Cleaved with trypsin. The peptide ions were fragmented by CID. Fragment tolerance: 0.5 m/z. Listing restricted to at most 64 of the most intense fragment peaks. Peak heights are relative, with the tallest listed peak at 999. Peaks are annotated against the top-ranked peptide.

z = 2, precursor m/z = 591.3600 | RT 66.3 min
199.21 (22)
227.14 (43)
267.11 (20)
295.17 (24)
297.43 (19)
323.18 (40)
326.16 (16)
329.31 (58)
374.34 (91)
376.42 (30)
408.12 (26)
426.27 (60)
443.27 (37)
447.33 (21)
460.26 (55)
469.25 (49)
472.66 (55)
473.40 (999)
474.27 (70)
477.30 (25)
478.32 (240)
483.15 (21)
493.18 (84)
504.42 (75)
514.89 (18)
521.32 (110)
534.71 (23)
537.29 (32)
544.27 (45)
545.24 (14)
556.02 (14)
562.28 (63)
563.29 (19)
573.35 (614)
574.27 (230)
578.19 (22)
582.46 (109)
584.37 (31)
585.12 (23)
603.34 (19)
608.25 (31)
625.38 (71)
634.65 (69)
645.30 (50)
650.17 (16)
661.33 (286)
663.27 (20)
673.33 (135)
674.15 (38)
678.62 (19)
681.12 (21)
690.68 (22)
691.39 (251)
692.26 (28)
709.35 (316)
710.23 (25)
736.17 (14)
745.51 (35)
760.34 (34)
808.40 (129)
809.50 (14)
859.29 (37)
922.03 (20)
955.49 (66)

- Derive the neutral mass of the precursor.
  Neutral mass = 2 × (m/z − 1.00728) = 1180.705 Da.

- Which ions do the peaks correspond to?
  473.40,y2
709.35,b6
661.33,y4
691.39,b6-H2O
478.32,y6^2+
808.40,y5
521.32,b4
582.46,precursor-H2O^2+
374.34,b3
493.18,a4
474.27,y2 iso1
955.49,y6
227.14,b2
608.25,b5
692.26,b6-H2O iso1
710.23,b6 iso1
199.21,a2
809.50,y5 iso1

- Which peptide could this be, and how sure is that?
  ILFFSTPK(tmt) (0.99)

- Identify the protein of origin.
  26S proteasome non-ATPase regulatory subunit 8 (Psmd8, Q9CX56, Mus musculus), residues 293 to 300.

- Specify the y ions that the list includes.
  y2, y4, y5 and y6.

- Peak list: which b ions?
  b2, b3, b4, b5 and b6.

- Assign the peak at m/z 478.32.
  Identity of m/z 478.32: y6^2+ - the last 6 residues (FFSTPK), charge 2+.